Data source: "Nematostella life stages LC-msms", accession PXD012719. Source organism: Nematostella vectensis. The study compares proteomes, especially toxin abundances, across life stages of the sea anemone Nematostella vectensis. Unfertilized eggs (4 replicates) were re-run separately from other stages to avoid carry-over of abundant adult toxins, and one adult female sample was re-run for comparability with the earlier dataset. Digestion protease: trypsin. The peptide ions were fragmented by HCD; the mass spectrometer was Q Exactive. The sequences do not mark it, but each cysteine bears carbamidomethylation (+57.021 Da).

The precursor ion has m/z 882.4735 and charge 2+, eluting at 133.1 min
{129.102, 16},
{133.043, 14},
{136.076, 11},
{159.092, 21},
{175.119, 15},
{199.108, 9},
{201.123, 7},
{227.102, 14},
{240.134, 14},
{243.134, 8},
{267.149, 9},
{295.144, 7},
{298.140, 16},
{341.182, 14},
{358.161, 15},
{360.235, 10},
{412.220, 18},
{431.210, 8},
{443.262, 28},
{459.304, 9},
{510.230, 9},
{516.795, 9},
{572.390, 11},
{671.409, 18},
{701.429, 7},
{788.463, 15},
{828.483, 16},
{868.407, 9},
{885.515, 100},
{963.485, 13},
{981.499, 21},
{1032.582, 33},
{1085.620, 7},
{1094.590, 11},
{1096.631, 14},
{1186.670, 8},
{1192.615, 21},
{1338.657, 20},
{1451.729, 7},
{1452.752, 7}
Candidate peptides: {"MLWFTGSIPEAIIASK": 0.90}
Modified residues: none | Formula: C83H130N18O22S | Precursor mass error: -0.2 ppm | Intensity explained: 12% | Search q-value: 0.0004 | Protein's organism: Nematostella vectensis | Precursor neutral mass: 1762.932 Da | Residues the ladder does not order: M1-W3, G6-I8, P9-K16
Peak labels: y_1-H2O 129.102, imm(W) 159.092, b_3 431.210, y_8 828.483, y_11 1085.620, y_12 1186.670